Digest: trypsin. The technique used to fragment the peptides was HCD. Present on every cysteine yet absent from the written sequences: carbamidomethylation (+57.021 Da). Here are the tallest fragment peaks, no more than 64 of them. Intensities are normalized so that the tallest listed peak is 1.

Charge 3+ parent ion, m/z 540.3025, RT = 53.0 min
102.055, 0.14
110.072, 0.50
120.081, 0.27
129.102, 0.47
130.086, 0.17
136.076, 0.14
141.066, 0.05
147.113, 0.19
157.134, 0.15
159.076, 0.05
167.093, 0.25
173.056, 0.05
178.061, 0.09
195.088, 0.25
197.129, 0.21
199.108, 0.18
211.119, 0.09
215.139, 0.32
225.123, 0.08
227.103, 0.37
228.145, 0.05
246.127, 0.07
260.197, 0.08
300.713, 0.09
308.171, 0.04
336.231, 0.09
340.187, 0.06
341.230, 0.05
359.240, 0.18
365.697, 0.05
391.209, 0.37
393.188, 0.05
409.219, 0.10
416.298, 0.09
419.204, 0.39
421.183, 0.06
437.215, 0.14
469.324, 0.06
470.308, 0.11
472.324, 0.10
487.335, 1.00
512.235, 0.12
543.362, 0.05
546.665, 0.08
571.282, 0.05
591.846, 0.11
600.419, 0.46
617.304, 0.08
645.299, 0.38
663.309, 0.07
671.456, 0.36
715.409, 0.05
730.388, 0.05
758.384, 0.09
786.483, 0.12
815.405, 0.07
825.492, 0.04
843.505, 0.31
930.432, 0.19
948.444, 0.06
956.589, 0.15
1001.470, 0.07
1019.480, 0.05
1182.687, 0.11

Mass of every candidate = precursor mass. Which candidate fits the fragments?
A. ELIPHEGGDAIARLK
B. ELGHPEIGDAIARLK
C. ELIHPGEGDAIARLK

B
b and y ions with a match: 12 for A, 17 for B and 12 for C.

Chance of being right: 0.99
Marked peaks:
- 487.335: y4
- 110.072: immonium H
- 129.102: y1-H2O
- 600.419: y5
- 419.204: b4-H2O
- 645.299: b6-H2O
- 227.103: internal-PE
- 671.456: y6
- 215.139: a2
- 843.505: y8
- 167.093: internal-GH-CO
- 195.088: internal-GH
- 147.113: y1
- 930.432: b9-H2O
- 199.108: internal-PE-CO
- 130.086: y1-NH3
- 956.589: y9
- 102.055: a1
- 437.215: b4
- 786.483: y7
- 512.235: internal-PEIGD
- 470.308: y4-NH3
- 1182.687: y11
- 591.846: y11++
- 409.219: a4
- 416.298: y3
- 758.384: b7-H2O
- 300.713: y5++
- 336.231: y6++
- 260.197: y2
- 225.123: b2-H2O
- 1001.470: b10-H2O
- 663.309: b6
- 815.405: b8-H2O
- 948.444: b9
- 421.183: internal-GHPE
- 340.187: internal-PEI
- 469.324: y4-H2O
- 1019.480: b10
- 173.056: internal-GD
- 341.230: internal-IAR
- 228.145: internal-AR
- 308.171: internal-LGH
- 825.492: y8-H2O